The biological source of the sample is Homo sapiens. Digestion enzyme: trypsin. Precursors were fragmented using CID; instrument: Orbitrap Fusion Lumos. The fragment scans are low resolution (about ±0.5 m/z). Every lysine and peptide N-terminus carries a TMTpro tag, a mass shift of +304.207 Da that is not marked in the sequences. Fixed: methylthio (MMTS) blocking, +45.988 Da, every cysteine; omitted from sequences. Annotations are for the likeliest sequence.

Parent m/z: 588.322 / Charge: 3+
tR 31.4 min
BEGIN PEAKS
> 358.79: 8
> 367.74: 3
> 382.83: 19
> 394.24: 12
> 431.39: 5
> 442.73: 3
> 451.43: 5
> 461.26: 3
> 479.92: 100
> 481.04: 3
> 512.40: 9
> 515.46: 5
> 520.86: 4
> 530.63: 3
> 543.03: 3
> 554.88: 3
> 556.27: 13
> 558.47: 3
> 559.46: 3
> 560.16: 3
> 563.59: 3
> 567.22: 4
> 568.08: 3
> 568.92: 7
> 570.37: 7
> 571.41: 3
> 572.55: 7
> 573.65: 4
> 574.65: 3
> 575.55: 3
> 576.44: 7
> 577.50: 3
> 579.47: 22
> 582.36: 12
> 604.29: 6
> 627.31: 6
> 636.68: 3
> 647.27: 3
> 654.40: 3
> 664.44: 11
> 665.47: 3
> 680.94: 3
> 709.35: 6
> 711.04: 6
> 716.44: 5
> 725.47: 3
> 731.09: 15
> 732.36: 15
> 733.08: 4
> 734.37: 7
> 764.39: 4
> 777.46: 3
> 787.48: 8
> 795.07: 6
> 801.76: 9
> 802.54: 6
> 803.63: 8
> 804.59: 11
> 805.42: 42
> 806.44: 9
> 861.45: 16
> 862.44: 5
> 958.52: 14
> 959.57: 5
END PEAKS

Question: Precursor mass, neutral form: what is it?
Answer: Subtract 1.00728 from the m/z and multiply the result by 3: 1761.944 Da.

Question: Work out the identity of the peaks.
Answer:
y9++ 479.92
b6 805.42
y7++ 382.83
y8 861.45
y9 958.52
y5 556.27
prec-H2O+++ 582.36
b6 isotope 806.44
b5 734.37
b10++ 604.29
y6 627.31
y8 isotope 862.44
y9 isotope 959.57
y7 764.39
b2-H2O 461.26
b4 647.27

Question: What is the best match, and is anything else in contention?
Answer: SSPASAPPHAVNPAR (high)

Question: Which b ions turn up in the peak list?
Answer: b4, b5, b6 and b10.

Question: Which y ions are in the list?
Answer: y5, y6, y7, y8 and y9.

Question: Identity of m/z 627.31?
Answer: m/z 627.31 represents y6, namely the last 6 residues (AVNPAR), charge 1+.

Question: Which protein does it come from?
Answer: Kinesin-like protein KIF26A (KIF26A, Q9ULI4), residues 1375 to 1389.